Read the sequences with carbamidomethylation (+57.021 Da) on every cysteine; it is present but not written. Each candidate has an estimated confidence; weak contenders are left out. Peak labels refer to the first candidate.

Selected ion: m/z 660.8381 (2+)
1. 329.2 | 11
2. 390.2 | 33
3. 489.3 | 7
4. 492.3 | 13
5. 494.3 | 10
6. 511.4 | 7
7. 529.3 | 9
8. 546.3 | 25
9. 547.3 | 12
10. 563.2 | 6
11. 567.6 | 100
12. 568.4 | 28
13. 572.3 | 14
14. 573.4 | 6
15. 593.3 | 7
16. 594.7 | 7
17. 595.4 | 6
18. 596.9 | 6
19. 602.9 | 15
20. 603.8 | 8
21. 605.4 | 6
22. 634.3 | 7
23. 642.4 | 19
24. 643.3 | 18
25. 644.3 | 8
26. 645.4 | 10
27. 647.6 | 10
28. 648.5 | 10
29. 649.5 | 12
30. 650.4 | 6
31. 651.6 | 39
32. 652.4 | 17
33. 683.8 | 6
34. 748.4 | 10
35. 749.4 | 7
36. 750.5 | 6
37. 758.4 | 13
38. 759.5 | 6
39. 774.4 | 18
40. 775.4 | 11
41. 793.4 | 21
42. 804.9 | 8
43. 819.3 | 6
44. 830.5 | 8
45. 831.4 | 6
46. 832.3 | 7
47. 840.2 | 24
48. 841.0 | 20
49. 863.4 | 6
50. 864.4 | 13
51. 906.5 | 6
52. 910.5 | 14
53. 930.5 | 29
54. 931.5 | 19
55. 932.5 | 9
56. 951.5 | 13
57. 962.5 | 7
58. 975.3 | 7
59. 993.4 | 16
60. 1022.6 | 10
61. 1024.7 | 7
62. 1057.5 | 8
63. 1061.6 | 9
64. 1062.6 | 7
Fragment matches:
390.2: y(3) +NTR
489.3: y(4) +V
832.3: b(9)
529.3: y(5)-NH3 or b(6)-NH3
546.3: y(5) or b(6)
758.4: b(8)-NH3 or y(7)-NH3
651.6: p-H2O++
Possible sequences:
1. M(+15.99)AAANAKTGVNTR (99%)
Modifications: oxidation on M1
Chemical formula: C52H93N19O19S
Calculated mass: 1319.6616 Da
Error: +0.0 ppm
Matched intensity: 16%
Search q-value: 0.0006
Taxon: Ceratopteris richardii
Residues whose order the peaks leave open: M1-G9, N11-R13

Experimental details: Organism of origin: Ceratopteris richardii. The sample: run type: fraction series; material: frond extract; extract: native extract, size exclusion chromatography. Proteins were subjected to digestion with trypsin. Instrument used: Orbitrap Fusion. MS2 resolution: low (0.5 m/z tolerance).